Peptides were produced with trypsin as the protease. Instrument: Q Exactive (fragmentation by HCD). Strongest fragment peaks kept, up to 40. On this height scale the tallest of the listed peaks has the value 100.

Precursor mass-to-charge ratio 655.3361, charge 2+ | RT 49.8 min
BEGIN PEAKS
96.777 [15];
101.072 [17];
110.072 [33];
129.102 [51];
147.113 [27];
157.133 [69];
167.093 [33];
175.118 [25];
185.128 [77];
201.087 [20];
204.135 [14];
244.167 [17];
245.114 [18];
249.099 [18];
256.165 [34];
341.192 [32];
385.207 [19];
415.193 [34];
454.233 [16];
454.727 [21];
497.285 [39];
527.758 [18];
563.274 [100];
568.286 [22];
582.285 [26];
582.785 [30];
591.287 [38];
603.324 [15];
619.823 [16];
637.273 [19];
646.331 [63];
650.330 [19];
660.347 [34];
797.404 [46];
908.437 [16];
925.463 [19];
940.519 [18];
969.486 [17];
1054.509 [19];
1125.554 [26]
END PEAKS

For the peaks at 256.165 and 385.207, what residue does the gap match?
A residue mass of 129.043, that of glutamate (E), matches the observed gap of 129.042.

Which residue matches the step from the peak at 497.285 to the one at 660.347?
The match is tyrosine (Y): gap 163.062, residue mass 163.063.

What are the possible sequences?
- ALAEQHYGVH[+57.0215]K - 0.90

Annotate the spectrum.
ion	m/z
y9++	563.274
b2	185.128
a2	157.133
p-H2O++	646.331
y1-H2O	129.102
y6	797.404
y4	497.285
y5	660.347
b3	256.165
Imm-H	110.072
y2	341.192
b10++ isotope	582.785
y1	147.113
y9	1125.554
b10++	582.285
y7-NH3++	454.727
AE internal	201.087
y7	925.463
y8	1054.509
b6	650.330
b4	385.207
y8++	527.758
b9	969.486
Imm-Q	101.072
y10++	619.823
y7-NH3	908.437

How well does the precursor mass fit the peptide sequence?
A theoretical m/z of 655.3360 puts the error at +0.1 ppm.

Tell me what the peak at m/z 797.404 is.
m/z: 797.404 | Ion: y6 | Description: the last 6 residues (HYGVHK), charge 1+